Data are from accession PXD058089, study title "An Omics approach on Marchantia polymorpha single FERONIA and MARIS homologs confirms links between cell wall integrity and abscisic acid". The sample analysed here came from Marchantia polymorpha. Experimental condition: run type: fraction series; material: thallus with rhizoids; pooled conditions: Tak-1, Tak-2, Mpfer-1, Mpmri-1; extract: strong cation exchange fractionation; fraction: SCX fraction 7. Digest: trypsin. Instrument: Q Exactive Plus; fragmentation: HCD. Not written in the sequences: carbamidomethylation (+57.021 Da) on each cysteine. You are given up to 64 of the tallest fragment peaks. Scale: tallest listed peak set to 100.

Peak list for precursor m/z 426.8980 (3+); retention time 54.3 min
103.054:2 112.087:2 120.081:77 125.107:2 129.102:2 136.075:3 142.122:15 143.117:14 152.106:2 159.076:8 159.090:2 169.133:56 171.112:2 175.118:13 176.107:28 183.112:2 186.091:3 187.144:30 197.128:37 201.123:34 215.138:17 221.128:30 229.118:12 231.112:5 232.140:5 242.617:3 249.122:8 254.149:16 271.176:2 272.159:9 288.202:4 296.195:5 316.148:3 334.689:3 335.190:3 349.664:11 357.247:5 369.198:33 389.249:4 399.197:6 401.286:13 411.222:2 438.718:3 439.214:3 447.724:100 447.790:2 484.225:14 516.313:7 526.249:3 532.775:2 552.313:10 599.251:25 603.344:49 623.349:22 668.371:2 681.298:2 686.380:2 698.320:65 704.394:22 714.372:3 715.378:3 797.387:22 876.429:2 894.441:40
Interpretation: ITGLPVVDDHGR (prob. 0.99)
Calculated monoisotopic mass: 1277.6728 Da
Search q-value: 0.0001
Precursor neutral mass: 1277.672 Da
Stretches of unproven order: I1-T2
What each peak is: 112.087 (immonium R-NH3), 143.117 (internal-GL-CO), 159.076 (internal-TG), 171.112 (internal-GL), 175.118 (y1), 187.144 (a2), 197.128 (b2-H2O), 215.138 (b2), 232.140 (y2), 242.617 (y4++), 254.149 (b3-H2O), 272.159 (b3), 296.195 (internal-PVV), 349.664 (y6++), 369.198 (y3), 399.197 (y7++), 411.222 (internal-PVVD), 438.718 (y8-H2O++), 439.214 (y8-NH3++), 447.724 (y8++), 484.225 (y4), 526.249 (internal-PVVDD), 532.775 (y10++), 599.251 (y5), 681.298 (y6-NH3), 698.320 (y6), 797.387 (y7), 876.429 (y8-H2O), 894.441 (y8)